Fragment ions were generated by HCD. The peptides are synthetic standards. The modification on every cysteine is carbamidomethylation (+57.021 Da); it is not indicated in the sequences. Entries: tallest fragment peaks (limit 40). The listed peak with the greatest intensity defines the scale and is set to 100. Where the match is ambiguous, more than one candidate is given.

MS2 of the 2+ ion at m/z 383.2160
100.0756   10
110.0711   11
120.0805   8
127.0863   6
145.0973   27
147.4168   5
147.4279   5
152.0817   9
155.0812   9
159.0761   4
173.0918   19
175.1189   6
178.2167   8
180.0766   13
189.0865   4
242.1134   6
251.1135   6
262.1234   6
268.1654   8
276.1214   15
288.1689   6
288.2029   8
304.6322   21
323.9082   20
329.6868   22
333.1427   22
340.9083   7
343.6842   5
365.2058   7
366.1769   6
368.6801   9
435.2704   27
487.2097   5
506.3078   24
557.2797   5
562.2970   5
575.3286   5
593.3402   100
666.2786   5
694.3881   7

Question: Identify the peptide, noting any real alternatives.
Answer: ATSAFLR
Reliability: 99%
Alternative assignments: none

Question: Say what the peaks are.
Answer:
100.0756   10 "?"
110.0711   11 "?"
120.0805   8 "immonium F"
127.0863   6 "?"
145.0973   27 "a2"
147.4168   5 "?"
147.4279   5 "?"
152.0817   9 "?"
155.0812   9 "b2-H2O"
159.0761   4 "int SA"
173.0918   19 "b2"
175.1189   6 "y1"
178.2167   8 "?"
180.0766   13 "?"
189.0865   4 "int TS"
242.1134   6 "b3-H2O"
251.1135   6 "?"
262.1234   6 "?"
268.1654   8 "?"
276.1214   15 "?"
288.1689   6 "y5-H2O 2+"
288.2029   8 "y2"
304.6322   21 "?"
323.9082   20 "?"
329.6868   22 "?"
333.1427   22 "?"
340.9083   7 "?"
343.6842   5 "?"
365.2058   7 "?"
366.1769   6 "?"
368.6801   9 "?"
435.2704   27 "y3"
487.2097   5 "?"
506.3078   24 "y4"
557.2797   5 "?"
562.2970   5 "?"
575.3286   5 "y5-H2O"
593.3402   100 "y5"
666.2786   5 "?"
694.3881   7 "y6"

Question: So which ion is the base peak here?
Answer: For m/z 593.3402, the assignment is y5: the last 5 residues (SAFLR), charge 1+.

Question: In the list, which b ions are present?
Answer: b2.

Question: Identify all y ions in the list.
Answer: y1, y2, y3, y4, y5 and y6.